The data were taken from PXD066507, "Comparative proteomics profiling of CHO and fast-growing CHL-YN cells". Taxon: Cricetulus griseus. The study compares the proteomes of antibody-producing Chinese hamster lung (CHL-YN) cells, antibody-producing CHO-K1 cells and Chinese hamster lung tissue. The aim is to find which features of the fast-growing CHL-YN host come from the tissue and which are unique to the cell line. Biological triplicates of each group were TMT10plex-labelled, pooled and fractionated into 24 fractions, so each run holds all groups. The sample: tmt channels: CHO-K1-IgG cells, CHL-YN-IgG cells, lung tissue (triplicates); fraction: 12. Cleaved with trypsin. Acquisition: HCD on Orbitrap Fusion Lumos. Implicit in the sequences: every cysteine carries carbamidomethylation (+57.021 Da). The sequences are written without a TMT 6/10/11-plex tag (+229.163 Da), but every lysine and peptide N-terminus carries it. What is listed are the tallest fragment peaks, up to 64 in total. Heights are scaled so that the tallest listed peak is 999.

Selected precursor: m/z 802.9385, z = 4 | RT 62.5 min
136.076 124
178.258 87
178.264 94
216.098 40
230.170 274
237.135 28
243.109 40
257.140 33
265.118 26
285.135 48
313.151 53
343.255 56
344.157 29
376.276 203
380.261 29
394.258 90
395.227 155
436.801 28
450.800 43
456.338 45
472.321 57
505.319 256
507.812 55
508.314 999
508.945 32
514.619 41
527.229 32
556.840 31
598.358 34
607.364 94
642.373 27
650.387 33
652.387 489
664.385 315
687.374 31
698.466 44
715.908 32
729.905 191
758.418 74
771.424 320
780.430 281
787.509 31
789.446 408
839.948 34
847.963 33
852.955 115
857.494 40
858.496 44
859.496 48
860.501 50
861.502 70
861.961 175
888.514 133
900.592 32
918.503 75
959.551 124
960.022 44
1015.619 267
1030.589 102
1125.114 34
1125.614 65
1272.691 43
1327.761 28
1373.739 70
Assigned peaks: 376.276 is y1+, 505.319 is y2+, 652.387 is y3+, 789.446 is y4+, 395.227 is y4++, 888.514 is y5+, 959.551 is y6+, 1030.589 is y7+, 1272.691 is y9+, 1373.739 is y10+, 687.374 is y10++, 787.509 is b3+, 394.258 is b3++, 900.592 is b4+, 450.800 is b4++, 1015.619 is b5+, 508.314 is b5++, 556.840 is b6++, 607.364 is b7++, 1327.761 is b8+, 664.385 is b8++, 729.905 is b9++, 780.430 is b10++, 861.961 is b11++, 918.503 is b12++, 598.358 is b7-H2O++, 852.955 is b11-H2O++, 960.022 is b13-H2O++, 216.098 is internal TN, 237.135 is internal VH, 243.109 is internal NQ, 257.140 is internal HF-CO, 265.118 is internal TY, 285.135 is internal HF, 313.151 is internal PTN, 344.157 is internal TNQ, 136.076 is Imm-Y, 230.170 is whole tag
Best hit: AKELDPTNMTYITNQAAVHFEK (secure)
Modifications: only the fixed ones
Precursor error: +1.3 ppm
Explained intensity: 79%
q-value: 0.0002
Neutral mass: 3207.725 Da
Order taken from the database: A1-E3, N14-Q15